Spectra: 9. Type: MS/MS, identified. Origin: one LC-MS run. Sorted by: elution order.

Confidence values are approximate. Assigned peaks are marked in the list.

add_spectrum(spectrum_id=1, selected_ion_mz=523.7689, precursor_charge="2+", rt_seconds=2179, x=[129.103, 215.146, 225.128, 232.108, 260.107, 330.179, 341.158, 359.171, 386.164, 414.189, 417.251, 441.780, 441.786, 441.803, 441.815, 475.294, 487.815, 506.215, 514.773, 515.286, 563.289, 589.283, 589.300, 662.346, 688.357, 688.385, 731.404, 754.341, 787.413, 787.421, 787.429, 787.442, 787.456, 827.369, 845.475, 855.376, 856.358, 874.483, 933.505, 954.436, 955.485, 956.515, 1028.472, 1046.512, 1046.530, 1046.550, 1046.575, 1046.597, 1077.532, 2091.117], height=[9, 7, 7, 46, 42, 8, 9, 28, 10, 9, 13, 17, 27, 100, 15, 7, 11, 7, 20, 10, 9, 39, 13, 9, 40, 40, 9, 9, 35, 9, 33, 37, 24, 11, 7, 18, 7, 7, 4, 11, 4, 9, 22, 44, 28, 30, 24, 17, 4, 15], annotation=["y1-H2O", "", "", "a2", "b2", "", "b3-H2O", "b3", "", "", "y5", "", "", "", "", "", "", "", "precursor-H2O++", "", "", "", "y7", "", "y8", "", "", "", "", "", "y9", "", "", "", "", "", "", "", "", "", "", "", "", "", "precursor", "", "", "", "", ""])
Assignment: C[Carbamidomethyl]VVVGDGGVGK 0.90

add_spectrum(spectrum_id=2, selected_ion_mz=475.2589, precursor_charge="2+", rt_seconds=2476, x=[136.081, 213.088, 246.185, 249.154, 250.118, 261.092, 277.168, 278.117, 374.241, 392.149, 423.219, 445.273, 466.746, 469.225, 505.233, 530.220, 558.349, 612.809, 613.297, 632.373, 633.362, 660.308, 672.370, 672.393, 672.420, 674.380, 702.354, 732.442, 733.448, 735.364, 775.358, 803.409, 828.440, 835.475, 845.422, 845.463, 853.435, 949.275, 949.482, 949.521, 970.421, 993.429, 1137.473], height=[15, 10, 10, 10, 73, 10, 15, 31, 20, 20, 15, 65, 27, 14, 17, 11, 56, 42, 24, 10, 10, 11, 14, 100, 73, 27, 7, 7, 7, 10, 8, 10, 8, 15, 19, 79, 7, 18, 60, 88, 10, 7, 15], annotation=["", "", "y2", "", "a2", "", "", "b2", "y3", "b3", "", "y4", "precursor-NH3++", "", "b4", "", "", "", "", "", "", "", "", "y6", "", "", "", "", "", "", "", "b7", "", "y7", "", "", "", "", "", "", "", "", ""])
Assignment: NYNIAQVK 0.99

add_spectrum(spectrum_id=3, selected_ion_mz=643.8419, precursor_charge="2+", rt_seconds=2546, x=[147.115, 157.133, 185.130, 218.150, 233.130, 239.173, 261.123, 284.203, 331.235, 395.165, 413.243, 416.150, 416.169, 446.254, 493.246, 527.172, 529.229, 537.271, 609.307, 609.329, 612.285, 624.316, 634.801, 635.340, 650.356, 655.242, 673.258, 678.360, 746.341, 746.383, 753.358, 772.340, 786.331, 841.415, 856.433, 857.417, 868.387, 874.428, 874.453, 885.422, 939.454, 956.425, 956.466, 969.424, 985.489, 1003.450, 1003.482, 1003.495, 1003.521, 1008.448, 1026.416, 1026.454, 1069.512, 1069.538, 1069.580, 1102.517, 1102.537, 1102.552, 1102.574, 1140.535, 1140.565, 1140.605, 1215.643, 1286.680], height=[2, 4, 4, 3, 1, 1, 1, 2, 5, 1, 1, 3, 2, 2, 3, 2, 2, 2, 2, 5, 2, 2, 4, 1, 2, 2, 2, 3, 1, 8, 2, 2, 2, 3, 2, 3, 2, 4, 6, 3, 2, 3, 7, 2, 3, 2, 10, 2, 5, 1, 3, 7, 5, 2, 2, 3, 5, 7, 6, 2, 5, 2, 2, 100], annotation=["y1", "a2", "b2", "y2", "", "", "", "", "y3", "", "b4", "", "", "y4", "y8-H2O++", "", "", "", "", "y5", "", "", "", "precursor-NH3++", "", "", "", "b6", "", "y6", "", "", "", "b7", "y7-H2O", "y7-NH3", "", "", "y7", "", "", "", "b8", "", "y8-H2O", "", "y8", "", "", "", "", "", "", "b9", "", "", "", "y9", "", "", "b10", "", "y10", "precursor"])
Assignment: ALVEQHYDIAK 0.99

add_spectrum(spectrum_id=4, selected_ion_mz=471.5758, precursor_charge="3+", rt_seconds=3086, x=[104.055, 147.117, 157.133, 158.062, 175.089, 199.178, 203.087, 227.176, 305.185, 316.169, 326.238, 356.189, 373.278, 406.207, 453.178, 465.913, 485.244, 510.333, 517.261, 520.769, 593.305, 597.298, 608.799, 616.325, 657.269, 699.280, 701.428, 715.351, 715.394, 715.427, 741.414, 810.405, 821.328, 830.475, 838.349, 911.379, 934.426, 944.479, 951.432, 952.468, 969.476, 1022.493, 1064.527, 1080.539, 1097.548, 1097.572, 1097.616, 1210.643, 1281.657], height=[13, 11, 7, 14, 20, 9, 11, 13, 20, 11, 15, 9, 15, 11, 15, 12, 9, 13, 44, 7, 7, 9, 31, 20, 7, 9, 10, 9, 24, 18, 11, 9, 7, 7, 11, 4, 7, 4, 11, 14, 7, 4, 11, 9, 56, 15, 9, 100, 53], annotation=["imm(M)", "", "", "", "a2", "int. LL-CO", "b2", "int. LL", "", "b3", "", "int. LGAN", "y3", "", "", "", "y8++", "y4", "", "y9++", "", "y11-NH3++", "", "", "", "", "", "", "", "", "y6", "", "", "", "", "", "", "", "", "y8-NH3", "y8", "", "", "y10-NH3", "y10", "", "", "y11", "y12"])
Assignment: MALGANNC[Carbamidomethyl]AHLLK 0.99

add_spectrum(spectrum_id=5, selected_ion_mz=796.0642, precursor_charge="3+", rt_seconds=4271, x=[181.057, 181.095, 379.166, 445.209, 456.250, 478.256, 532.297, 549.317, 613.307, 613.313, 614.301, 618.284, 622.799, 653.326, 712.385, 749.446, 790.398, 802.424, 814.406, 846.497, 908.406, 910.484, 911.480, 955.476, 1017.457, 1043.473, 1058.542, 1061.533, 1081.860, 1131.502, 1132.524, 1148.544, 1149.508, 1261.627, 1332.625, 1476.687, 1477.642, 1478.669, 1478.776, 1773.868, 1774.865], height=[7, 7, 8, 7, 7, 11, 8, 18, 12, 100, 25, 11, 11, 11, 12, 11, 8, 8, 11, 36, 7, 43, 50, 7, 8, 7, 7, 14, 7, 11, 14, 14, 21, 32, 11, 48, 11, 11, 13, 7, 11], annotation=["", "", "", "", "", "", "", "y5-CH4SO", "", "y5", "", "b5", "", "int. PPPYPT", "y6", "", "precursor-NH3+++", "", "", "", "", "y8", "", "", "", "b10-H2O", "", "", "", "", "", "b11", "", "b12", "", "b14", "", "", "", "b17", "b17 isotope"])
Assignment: YPPPYPTTSGSISQPTVPPM[Oxidation]PR 0.90

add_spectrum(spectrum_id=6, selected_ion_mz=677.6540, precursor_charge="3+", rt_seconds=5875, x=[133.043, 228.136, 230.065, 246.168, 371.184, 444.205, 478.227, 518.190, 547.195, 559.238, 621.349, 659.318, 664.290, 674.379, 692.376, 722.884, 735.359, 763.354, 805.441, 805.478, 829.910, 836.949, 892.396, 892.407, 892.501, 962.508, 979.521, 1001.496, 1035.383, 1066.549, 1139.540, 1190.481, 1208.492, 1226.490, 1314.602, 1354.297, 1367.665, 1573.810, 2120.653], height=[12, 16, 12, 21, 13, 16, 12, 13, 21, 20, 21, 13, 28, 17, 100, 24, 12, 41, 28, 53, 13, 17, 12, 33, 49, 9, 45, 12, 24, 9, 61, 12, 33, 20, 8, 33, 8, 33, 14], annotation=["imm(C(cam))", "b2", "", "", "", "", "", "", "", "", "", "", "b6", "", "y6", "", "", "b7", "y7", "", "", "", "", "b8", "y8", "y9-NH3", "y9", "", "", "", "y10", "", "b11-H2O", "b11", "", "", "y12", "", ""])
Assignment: INADSYVEC[Carbamidomethyl]SSLANFNVK 0.90

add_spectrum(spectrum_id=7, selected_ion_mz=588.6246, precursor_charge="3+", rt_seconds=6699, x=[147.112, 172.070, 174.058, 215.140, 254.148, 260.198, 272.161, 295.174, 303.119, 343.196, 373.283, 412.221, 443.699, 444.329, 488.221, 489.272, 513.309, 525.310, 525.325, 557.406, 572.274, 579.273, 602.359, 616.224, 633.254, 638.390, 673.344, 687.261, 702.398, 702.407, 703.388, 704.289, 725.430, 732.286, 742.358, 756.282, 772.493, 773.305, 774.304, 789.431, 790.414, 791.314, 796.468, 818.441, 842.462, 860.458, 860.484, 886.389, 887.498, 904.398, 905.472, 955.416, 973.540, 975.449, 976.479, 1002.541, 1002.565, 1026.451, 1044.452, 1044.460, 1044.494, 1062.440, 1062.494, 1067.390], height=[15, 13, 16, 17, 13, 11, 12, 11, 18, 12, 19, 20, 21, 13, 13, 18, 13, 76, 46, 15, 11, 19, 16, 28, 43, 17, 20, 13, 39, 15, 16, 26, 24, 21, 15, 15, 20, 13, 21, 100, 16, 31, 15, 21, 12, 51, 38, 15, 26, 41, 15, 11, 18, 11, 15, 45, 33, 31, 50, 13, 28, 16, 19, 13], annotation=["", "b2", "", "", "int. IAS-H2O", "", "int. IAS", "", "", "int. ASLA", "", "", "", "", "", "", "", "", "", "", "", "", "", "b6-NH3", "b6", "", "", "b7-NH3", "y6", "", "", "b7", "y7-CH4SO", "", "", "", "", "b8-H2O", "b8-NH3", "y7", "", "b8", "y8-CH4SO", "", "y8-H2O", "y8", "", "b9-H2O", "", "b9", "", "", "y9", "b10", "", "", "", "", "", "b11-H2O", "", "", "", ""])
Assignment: GNMC[Carbamidomethyl]GIASLASLPM[Oxidation]VAR 0.90

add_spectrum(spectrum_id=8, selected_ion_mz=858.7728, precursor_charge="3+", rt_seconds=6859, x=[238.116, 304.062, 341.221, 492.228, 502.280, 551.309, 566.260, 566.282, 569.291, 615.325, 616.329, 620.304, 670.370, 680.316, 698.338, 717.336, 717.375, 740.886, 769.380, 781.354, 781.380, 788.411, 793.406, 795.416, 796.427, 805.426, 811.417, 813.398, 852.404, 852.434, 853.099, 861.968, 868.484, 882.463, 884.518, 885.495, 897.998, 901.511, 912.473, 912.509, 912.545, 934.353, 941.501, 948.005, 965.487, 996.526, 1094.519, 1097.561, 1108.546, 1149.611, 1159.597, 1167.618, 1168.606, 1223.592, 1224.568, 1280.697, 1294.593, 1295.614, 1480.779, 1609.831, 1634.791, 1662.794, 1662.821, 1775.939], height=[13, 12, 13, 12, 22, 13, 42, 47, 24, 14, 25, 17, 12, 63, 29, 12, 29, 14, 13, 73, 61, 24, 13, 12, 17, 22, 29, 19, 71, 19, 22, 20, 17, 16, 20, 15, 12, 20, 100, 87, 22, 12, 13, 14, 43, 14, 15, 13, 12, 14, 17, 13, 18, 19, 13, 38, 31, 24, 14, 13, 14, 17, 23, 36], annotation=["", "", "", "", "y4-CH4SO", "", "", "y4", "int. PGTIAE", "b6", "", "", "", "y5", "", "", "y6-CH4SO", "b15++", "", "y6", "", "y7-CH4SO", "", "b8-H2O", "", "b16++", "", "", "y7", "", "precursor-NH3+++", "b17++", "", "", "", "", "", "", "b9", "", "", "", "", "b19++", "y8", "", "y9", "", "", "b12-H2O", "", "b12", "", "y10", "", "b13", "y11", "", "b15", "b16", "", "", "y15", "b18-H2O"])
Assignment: LRGSNSPTVPGTIAEELATNPFM[Oxidation]R 0.90

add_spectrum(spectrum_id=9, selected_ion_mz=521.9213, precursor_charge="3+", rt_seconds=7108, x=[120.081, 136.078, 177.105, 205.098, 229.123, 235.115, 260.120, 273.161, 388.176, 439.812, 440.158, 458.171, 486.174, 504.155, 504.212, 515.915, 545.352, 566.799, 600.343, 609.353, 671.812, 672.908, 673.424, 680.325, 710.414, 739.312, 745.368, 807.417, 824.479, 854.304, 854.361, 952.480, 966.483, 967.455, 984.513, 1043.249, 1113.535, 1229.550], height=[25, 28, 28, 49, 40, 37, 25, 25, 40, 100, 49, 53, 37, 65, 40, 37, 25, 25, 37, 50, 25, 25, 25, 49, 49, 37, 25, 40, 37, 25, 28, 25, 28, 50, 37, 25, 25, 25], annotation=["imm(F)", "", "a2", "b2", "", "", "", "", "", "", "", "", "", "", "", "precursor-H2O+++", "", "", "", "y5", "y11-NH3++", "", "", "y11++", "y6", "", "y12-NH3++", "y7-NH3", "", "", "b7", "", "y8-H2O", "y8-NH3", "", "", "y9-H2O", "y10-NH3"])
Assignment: GFLDFC[Carbamidomethyl]NTFTLTK 0.90

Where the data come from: Sample source (organism): Fasciola hepatica. Experimental condition: material: extracellular vesicles from excretory-secretory products; time: adult stage, 5 h culture; extract: gravity flow dialysis isolation. The proteins were cleaved with trypsin.